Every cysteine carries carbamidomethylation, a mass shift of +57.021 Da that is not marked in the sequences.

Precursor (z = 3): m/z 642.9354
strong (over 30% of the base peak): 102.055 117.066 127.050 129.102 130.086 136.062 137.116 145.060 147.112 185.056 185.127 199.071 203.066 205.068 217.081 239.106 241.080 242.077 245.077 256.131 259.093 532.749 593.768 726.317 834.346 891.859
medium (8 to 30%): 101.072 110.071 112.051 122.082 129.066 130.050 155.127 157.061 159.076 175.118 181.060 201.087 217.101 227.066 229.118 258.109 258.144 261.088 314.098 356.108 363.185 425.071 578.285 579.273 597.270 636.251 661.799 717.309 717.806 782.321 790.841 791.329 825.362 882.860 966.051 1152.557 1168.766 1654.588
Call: GSDSEEEETNRDSQSEK [99%]
Modified residues: none; Chemical formula: C72H115N23O39; Monoisotopic mass: 1925.7723 Da; Mass error: +6.3 ppm; Intensity explained: 42%; Bond coverage: 10 of 16; From protein: Translocation protein SEC63 homolog (SEC63, Q9UGP8); Location: 573-589; Order not fixed by the main ion series: G1-S2, T9-D12, S13-Q14, S15-E16
Assigned peaks:
Imm-Q	101.072
Imm-E	102.055
a2	117.066
b2-18	127.050
y1-18	129.102
y1-17	130.086
b2	145.060
y1	147.112
b3-18	242.077
y2-18	258.144
y3	363.185
y9^2	532.749
y5	578.285
y10^2	597.270
y11^2	661.799
y12-18^2	717.309
y12-17^2	717.806
y12^2	726.317
y13-17^2	782.321
y13^2	790.841
y14-18^2	825.362
y14^2	834.346
y15-18^2	882.860
y15^2	891.859

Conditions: Taxonomy: Homo sapiens. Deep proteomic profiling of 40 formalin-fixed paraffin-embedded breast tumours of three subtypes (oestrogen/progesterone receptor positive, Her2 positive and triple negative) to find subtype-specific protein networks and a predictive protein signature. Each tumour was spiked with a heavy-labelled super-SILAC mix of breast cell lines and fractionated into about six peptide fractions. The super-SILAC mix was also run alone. Recorded for this sample: material: breast tumour tissue (FFPE) spiked with super-SILAC mix. Peptides were generated by digestion with trypsin. The peptide ions were fragmented by HCD.